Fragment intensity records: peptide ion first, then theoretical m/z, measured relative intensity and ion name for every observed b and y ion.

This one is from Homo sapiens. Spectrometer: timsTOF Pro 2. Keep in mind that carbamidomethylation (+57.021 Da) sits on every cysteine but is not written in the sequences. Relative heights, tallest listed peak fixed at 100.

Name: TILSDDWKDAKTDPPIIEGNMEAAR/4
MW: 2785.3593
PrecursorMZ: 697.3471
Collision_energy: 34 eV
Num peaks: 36
215.139 44 b_2
317.193 47 y_3
328.223 18 b_3
439.195 19 y_8++
446.236 55 y_4
480.245 22 b_8++
495.737 27 y_9++
530.282 20 b_5
552.279 38 y_10++
573.277 10 b_10++
577.276 43 y_5
645.309 14 b_6
649.332 47 y_12++
687.849 13 b_12++
691.319 35 y_6
745.362 21 b_13++
748.341 100 y_7
793.888 24 b_14++
831.388 14 b_7
842.415 17 b_15++
877.383 39 y_8
898.957 83 b_16++
914.449 20 y_17++
955.499 25 b_17++
959.483 8 b_8
978.496 8 y_18++
990.467 52 y_9
1048.531 4 b_19++
1074.510 4 b_9
1103.551 18 y_10
1105.552 11 b_20++
1171.073 9 b_21++
1200.604 20 y_11
1230.079 12 y_22++
1297.657 22 y_12
1489.717 9 b_13

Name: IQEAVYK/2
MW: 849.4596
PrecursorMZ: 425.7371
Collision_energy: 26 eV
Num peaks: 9
242.150 66 b_2
310.176 100 y_2
371.193 74 b_3
409.245 73 y_3
480.282 18 y_4
541.298 28 b_5
609.324 54 y_5
704.361 44 b_6
737.383 83 y_6

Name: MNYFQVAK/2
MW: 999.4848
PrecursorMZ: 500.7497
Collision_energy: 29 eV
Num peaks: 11
218.150 14 y_2
246.091 25 b_2
317.218 22 y_3
409.154 12 b_3
445.277 19 y_4
556.222 6 b_4
592.345 100 y_5
684.281 14 b_5
755.409 43 y_6
783.349 28 b_6
869.452 30 y_7

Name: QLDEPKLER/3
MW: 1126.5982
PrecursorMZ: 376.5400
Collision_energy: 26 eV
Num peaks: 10
304.162 23 y_2
321.700 25 y_5++
357.177 23 b_3
417.246 82 y_3
443.735 32 y_7++
500.277 37 y_8++
545.341 77 y_4
642.393 100 y_5
771.436 22 y_6
886.463 17 y_7

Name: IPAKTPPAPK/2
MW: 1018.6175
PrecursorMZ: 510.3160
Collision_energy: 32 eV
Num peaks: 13
211.144 24 b_2
244.166 40 y_2
315.203 22 y_3
410.276 20 b_4
412.255 31 y_4
509.308 100 y_5
511.324 31 b_5
610.356 48 y_6
705.429 50 b_7
738.451 67 y_7
776.466 37 b_8
809.488 62 y_8
906.541 92 y_9

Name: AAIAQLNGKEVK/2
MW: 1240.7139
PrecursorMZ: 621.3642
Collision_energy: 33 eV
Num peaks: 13
375.224 53 y_3
455.261 10 b_5
503.319 11 y_4
560.340 48 y_5
568.345 25 b_6
674.383 76 y_6
682.388 65 b_7
787.467 82 y_7
915.526 100 y_8
986.563 59 y_9
996.547 39 b_10
1095.616 39 b_11
1099.647 10 y_10

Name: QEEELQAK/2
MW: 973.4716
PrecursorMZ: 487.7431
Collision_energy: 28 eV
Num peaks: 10
218.150 19 y_2
346.208 29 y_3
387.151 12 b_3
459.293 61 y_4
588.335 45 y_5
629.278 15 b_5
717.378 100 y_6
757.336 2 b_6
828.373 18 b_7
846.420 28 y_7

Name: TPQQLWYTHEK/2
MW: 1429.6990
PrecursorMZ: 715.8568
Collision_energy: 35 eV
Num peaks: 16
276.155 55 y_2
327.166 35 b_3
413.214 100 y_3
455.225 30 b_4
514.262 86 y_4
568.309 14 b_5
677.325 51 y_5
754.388 64 b_6
863.405 58 y_6
917.452 13 b_7
976.489 99 y_7
1018.499 42 b_8
1104.547 39 y_8
1155.558 51 b_9
1232.606 75 y_9
1329.659 68 y_10

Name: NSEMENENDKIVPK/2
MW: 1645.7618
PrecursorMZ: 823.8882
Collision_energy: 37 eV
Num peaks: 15
244.166 100 y_2
331.125 91 b_3
343.234 48 y_3
456.318 79 y_4
462.165 43 b_4
584.413 79 y_5
591.208 28 b_5
813.483 53 y_7
948.336 16 b_8
1056.568 34 y_9
1063.363 29 b_9
1185.611 37 y_10
1191.458 24 b_10
1304.542 25 b_11
1403.611 49 b_12

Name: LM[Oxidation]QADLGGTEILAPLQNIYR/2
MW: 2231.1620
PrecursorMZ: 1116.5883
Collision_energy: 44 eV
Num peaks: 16
460.222 79 b_4
565.309 100 y_4
575.249 48 b_5
688.333 57 b_6
693.368 91 y_5
745.355 30 b_7
802.376 47 b_8
806.452 58 y_6
903.424 54 b_9
903.505 78 y_7
974.542 51 y_8
1032.467 45 b_10
1087.626 11 y_9
1145.551 61 b_11
1258.635 24 b_12
1329.672 63 b_13

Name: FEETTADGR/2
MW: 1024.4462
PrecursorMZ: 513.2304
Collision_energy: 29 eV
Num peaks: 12
232.140 9 y_2
277.118 23 b_2
347.167 8 y_3
406.161 7 b_3
418.204 19 y_4
507.209 5 b_4
519.252 23 y_5
608.256 2 b_5
620.300 58 y_6
749.342 100 y_7
794.320 2 b_7
878.385 32 y_8

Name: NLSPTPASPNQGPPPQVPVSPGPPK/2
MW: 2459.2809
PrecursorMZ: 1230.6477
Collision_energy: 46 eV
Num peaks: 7
341.218 94 y_3
495.293 100 y_5
513.267 74 b_5
582.325 100 y_6
768.389 15 b_8
778.446 100 y_8
1296.731 76 y_13

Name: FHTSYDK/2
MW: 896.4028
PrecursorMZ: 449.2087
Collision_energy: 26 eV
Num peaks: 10
262.140 15 y_2
285.135 35 b_2
386.182 20 b_3
425.203 28 y_3
473.214 24 b_4
512.235 31 y_4
613.283 100 y_5
636.278 35 b_5
750.342 17 y_6
751.305 21 b_6